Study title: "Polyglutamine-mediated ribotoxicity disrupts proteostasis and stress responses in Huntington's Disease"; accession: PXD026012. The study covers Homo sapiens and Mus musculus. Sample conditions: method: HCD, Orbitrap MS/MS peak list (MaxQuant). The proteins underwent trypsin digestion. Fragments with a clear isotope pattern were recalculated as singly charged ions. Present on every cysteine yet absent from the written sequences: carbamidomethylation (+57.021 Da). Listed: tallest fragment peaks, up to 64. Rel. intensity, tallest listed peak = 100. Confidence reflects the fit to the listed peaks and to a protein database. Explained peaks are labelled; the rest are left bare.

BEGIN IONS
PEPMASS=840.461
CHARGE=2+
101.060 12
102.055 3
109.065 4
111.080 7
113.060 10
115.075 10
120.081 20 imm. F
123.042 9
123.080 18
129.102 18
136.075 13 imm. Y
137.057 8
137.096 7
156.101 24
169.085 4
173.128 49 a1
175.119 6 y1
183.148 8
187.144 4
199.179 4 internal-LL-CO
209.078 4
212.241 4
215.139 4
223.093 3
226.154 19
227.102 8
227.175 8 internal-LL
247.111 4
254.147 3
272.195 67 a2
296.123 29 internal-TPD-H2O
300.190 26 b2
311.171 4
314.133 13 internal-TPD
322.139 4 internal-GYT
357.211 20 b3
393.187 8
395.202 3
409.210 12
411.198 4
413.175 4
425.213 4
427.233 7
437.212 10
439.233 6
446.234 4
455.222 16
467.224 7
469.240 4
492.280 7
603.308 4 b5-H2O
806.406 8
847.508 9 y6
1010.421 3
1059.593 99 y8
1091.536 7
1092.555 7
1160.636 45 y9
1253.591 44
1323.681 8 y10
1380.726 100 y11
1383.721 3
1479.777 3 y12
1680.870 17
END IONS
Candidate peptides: {"K[+72.0211]VGYTPDWIFLLR": "medium"}
Measured neutral mass: 1678.907 Da